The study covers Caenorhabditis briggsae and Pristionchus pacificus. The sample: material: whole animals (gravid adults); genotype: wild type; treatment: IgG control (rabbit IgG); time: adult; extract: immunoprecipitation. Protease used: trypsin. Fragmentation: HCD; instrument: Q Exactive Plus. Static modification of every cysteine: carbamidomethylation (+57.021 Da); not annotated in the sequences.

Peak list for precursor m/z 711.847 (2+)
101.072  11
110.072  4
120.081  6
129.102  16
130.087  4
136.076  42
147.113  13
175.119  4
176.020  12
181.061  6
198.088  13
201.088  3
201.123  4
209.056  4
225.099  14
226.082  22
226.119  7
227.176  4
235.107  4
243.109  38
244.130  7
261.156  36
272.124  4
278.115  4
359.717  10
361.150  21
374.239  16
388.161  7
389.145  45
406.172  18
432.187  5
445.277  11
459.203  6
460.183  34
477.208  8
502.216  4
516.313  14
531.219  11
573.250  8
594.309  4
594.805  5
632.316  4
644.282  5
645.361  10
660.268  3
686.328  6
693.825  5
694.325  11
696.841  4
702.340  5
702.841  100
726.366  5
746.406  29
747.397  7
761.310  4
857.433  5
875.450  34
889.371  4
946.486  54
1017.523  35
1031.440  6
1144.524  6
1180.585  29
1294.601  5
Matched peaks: 147.11 [y1], 261.16 [y2], 374.24 [y3], 445.28 [y4], 516.31 [y5], 645.36 [y6], 746.41 [y7], 875.45 [y8], 946.49 [y9], 1017.52 [y10], 1180.59 [y11], 243.11 [b2], 406.17 [b3], 477.21 [b4], 129.10 [y1-H2O], 130.09 [y1-NH3], 244.13 [y2-NH3], 857.43 [y8-H2O], 225.10 [b2-H2O], 226.08 [b2-NH3], 388.16 [b3-H2O], 389.15 [b3-NH3], 459.20 [b4-H2O], 460.18 [b4-NH3], 531.22 [b5-NH3], 660.27 [b6-NH3], 761.31 [b7-NH3], 889.37 [b8-H2O], 1031.44 [b10-H2O], 1144.52 [b11-H2O], 101.07 [a1], 702.84 [p-H2O 2+], 201.09 [internal AE], 235.11 [internal YA], 272.12 [internal AAE], 278.12 [internal NY], 136.08 [imm(Y)]
Call: QNYAAETEAAINK
ID confidence: 99%
Calculated mass: 1421.6787 Da | Explained intensity: 80% | Cleavages seen: 11 of 12 | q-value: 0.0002 | Protein match: Ferritin (WBGene00117379, A0A2A6BMU2) | Protein positions: 15-27 | Observed mass: 1421.679 Da | Order not fixed by the main ion series: Q1-N2